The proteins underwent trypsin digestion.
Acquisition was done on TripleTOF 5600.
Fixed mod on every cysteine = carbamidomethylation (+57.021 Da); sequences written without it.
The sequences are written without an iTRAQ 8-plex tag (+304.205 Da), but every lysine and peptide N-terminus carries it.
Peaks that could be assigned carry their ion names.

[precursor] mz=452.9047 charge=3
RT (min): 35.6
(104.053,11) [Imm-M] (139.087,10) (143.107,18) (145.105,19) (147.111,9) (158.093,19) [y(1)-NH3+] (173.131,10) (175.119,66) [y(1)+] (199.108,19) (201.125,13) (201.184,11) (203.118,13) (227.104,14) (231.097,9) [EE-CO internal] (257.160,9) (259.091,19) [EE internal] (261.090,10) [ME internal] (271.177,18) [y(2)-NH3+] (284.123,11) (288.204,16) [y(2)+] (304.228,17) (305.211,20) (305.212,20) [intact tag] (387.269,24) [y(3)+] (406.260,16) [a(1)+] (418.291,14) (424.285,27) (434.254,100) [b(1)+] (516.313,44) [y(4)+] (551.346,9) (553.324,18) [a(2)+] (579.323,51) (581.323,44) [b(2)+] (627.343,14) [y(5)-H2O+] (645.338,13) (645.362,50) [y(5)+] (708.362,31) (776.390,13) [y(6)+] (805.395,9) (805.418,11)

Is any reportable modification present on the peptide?
Nope.

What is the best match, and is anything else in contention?
EFMEEVIR
P(correct): 99%

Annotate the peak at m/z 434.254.
At m/z 434.254 the ion is b(1)+, which denotes the first residue (E), charge 1+.

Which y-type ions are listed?
y1, y2, y3, y4, y5 and y6.

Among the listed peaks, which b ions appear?
b1 and b2.